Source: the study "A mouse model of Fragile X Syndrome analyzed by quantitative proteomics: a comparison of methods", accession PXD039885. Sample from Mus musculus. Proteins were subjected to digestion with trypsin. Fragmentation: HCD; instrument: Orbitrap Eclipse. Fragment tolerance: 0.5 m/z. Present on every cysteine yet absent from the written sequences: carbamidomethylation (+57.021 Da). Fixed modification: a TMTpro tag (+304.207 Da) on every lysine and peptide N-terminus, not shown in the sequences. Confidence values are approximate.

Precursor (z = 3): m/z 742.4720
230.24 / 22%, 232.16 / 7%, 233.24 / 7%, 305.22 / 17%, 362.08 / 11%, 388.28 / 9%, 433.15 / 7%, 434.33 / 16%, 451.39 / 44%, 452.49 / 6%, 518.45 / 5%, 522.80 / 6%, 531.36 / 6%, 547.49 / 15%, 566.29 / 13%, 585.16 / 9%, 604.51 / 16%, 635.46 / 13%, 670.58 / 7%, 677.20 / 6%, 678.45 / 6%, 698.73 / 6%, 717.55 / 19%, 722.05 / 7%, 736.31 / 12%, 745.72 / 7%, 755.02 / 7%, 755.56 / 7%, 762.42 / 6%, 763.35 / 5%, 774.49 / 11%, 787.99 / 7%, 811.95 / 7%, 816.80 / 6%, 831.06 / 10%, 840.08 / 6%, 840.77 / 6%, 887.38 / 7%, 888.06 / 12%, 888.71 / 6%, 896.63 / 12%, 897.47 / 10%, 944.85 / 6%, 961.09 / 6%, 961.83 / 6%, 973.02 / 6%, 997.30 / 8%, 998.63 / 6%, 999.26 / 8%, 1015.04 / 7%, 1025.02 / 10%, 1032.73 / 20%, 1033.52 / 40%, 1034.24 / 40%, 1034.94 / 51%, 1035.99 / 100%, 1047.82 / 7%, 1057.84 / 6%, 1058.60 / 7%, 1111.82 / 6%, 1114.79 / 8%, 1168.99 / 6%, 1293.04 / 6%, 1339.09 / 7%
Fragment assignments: y1+ +K at 451.39; y2+ +D at 566.29; y3+ +K at 998.63; y4+ +L at 1111.82; y5+ +G at 1168.99; y5++ at 585.16; y7+ +GL at 1339.09; y9++ +GL at 755.02; y11++ +GL at 840.08; y12++ +L at 896.63; b1+ +E at 434.33; b2+ +L at 547.49; b3+ +G at 604.51; b4+ +L at 717.55; b5+ +G at 774.49; b8+ +LGL at 1057.84; b9+ +G at 1114.79; y1+ iso1 at 452.49
Proposed sequence: ELGLGLGLGLKDK
Match probability: 99%
Next best: none
Mods: only the fixed ones; Molecular formula: C83[13C]21H180N18[15N]6O27; Precursor mass error: -1.6 ppm; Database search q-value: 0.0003; Observed mass: 2224.394 Da; Order not fixed by the main ion series: G7-L8